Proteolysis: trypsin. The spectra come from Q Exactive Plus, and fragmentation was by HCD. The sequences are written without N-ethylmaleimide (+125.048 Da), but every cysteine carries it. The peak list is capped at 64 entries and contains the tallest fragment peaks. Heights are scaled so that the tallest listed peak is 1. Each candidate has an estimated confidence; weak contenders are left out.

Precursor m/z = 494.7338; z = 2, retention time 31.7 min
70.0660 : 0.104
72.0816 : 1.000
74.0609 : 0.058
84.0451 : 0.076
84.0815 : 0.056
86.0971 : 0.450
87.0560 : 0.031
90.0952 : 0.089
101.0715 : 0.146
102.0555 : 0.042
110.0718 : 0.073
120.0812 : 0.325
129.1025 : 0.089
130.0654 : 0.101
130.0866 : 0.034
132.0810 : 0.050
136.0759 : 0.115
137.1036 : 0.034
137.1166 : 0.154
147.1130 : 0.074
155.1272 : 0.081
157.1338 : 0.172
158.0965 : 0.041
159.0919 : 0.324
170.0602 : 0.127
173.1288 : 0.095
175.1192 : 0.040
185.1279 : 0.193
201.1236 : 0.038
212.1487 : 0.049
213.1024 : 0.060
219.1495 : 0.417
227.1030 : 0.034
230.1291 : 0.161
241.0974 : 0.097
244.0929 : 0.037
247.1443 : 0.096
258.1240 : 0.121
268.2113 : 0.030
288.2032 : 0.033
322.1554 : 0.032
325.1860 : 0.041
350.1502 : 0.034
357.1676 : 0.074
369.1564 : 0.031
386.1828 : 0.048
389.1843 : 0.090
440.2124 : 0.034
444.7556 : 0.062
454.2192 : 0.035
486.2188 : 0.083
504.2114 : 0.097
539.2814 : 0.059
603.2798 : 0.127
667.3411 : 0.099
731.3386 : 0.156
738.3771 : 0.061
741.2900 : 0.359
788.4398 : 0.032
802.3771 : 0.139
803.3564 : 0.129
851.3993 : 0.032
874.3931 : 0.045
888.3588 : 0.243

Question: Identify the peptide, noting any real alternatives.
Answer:
1) WAQVDGM[Oxidation]R[Label:13C(6)15N(4)] (0.99)

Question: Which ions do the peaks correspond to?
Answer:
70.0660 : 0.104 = unassigned
72.0816 : 1.000 = imm. V
74.0609 : 0.058 = unassigned
84.0451 : 0.076 = imm. Q-17
84.0815 : 0.056 = unassigned
86.0971 : 0.450 = unassigned
87.0560 : 0.031 = unassigned
90.0952 : 0.089 = unassigned
101.0715 : 0.146 = imm. Q
102.0555 : 0.042 = unassigned
110.0718 : 0.073 = unassigned
120.0812 : 0.325 = unassigned
129.1025 : 0.089 = unassigned
130.0654 : 0.101 = unassigned
130.0866 : 0.034 = unassigned
132.0810 : 0.050 = unassigned
136.0759 : 0.115 = unassigned
137.1036 : 0.034 = unassigned
137.1166 : 0.154 = unassigned
147.1130 : 0.074 = unassigned
155.1272 : 0.081 = unassigned
157.1338 : 0.172 = unassigned
158.0965 : 0.041 = unassigned
159.0919 : 0.324 = imm. W
170.0602 : 0.127 = unassigned
173.1288 : 0.095 = unassigned
175.1192 : 0.040 = unassigned
185.1279 : 0.193 = y1
201.1236 : 0.038 = unassigned
212.1487 : 0.049 = unassigned
213.1024 : 0.060 = unassigned
219.1495 : 0.417 = unassigned
227.1030 : 0.034 = unassigned
230.1291 : 0.161 = a2
241.0974 : 0.097 = unassigned
244.0929 : 0.037 = y4-17(2+)
247.1443 : 0.096 = unassigned
258.1240 : 0.121 = b2
268.2113 : 0.030 = unassigned
288.2032 : 0.033 = unassigned
322.1554 : 0.032 = unassigned
325.1860 : 0.041 = y3-64
350.1502 : 0.034 = unassigned
357.1676 : 0.074 = y6-18(2+)
369.1564 : 0.031 = b3-17
386.1828 : 0.048 = b3
389.1843 : 0.090 = y3
440.2124 : 0.034 = y4-64
444.7556 : 0.062 = unassigned
454.2192 : 0.035 = unassigned
486.2188 : 0.083 = prec-17(2+)
504.2114 : 0.097 = y4
539.2814 : 0.059 = y5-64
603.2798 : 0.127 = y5
667.3411 : 0.099 = y6-64
731.3386 : 0.156 = y6
738.3771 : 0.061 = y7-64
741.2900 : 0.359 = unassigned
788.4398 : 0.032 = unassigned
802.3771 : 0.139 = y7
803.3564 : 0.129 = unassigned
851.3993 : 0.032 = unassigned
874.3931 : 0.045 = unassigned
888.3588 : 0.243 = unassigned